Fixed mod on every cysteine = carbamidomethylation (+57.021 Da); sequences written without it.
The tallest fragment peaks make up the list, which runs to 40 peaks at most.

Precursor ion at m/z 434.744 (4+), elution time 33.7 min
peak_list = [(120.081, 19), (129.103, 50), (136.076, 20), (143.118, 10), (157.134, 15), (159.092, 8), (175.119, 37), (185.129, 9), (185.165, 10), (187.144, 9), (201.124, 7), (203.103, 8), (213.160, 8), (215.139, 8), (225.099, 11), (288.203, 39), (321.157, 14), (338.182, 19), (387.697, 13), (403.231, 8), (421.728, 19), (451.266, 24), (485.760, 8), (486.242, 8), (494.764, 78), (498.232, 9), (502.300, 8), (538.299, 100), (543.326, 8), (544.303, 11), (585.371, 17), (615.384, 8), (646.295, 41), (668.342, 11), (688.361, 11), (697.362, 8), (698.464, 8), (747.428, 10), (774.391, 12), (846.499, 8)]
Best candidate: LTKPYRDNPLSLYR - very strong, 99%
Modifications: none
Formula: C79H126N22O22
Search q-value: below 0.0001
Marked peaks: imm(Y) 136.076, y1 175.119, a2 187.144, internal LS 201.124, b2 215.139, y2-17 321.157, y2 338.182, y3 451.266, b8-18^2 485.760, b8^2 494.764, y4 538.299, internal PYRDN 646.295, y11-18^2 688.361, y11^2 697.362

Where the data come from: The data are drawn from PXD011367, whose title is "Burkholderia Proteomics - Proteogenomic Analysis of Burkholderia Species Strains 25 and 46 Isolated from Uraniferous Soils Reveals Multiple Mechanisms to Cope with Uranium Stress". The material is from Burkholderia sp. H5.7(2011). Conditions of this sample: strain: SRS-46; genome: SAMN08567954; material: cells; treatment: untreated (no uranium); dose: 0 µM uranium; time: 1 day; medium: 4 M medium with 0.04% yeast extract. Proteins were proteolysed with trypsin. Which instrument? Q Exactive.